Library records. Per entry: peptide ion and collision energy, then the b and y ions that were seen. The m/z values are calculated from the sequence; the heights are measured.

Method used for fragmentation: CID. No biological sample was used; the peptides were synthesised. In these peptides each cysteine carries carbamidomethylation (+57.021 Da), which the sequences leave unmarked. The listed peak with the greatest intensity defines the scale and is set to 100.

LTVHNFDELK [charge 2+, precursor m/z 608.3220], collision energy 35
215.139 4 b2
260.197 33 y2
389.239 19 y3
451.266 13 b4
451.722 90 y7^2
478.727 2 b8^2
501.256 100 y8^2
504.266 8 y4
535.269 3 b9^2
551.780 34 y9^2
565.309 10 b5
651.335 19 y5
712.378 5 b6
765.378 79 y6
827.405 38 b7
902.437 75 y7
956.447 60 b8
1001.505 27 y8
1069.531 25 b9
1102.553 3 y9

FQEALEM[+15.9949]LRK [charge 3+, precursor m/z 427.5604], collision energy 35
276.134 21 b2
282.170 6 y4^2
346.692 2 y5^2
403.234 5 y6^2
405.177 4 b3
416.298 25 y3
438.752 8 y7^2
503.273 100 y8^2
563.333 2 y4
567.784 31 b9^2
692.376 1 y5

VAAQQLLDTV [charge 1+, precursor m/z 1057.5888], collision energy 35
370.208 2 b4
498.267 5 b5
611.351 17 b6
688.388 9 y6
724.435 42 b7
816.446 5 y7
839.462 50 b8
887.483 4 y8
940.510 100 b9
958.520 9 y9

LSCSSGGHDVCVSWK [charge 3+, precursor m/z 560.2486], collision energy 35
201.123 5 b2
361.154 1 b3
420.224 1 y3
451.177 1 b9^2
515.742 2 y8^2
544.253 2 y9^2
572.764 4 y10^2
616.280 11 y11^2
659.796 33 y12^2
679.323 3 y5
739.811 100 y13^2
778.392 2 y6
783.327 52 y14^2
893.419 2 y7